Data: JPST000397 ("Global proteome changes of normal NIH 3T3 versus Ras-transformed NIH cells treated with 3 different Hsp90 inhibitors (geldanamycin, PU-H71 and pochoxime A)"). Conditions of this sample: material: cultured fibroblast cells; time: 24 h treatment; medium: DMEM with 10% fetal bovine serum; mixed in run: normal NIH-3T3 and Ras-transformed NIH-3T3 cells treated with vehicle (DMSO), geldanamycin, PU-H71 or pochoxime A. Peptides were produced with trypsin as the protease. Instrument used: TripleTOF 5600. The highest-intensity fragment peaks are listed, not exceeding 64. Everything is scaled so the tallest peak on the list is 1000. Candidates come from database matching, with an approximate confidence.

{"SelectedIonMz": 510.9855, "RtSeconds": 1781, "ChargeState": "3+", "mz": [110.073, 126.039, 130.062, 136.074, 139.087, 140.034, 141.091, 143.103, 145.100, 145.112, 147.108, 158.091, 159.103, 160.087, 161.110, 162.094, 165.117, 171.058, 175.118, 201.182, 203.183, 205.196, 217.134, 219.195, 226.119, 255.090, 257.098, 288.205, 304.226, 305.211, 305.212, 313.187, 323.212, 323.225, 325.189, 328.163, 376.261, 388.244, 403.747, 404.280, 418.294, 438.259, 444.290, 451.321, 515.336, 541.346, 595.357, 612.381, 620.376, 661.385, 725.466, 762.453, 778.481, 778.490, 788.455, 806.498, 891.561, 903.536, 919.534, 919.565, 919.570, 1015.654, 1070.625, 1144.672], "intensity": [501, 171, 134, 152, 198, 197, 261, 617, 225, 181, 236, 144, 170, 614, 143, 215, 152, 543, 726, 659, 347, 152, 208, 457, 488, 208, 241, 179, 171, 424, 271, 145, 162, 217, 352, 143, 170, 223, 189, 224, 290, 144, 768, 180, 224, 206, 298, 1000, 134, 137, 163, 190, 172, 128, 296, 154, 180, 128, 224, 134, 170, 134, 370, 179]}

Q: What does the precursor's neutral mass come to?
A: With 1.00728 as the proton mass, (m/z − 1.00728) × 3 = 1529.935 Da.

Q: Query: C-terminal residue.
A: R, that is, arginine.

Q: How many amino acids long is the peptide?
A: Length: 10 residues.

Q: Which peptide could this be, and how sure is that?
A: [iTRAQ8plex]-RPFTIPQVLR
Assignment confidence: 0.99

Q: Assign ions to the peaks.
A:
- 158.091: y1-NH3
- 175.118: y1
- 288.205: y2
- 305.212: tag ion
- 325.189: int(PQV)
- 403.747: b4^2
- 515.336: y4
- 541.346: b2-NH3
- 595.357: y5-NH3
- 612.381: y5
- 725.466: y6
- 778.490: a4
- 806.498: b4
- 919.565: b5
- 1070.625: y9
- 1144.672: b7

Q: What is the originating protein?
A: Activating signal cointegrator 1 complex subunit 2 (Ascc2, Q91WR3), residues 633 to 642.

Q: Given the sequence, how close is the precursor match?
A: That is an error of -0.1 ppm, since the calculated m/z is 510.9856.

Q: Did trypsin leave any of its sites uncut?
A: Zero.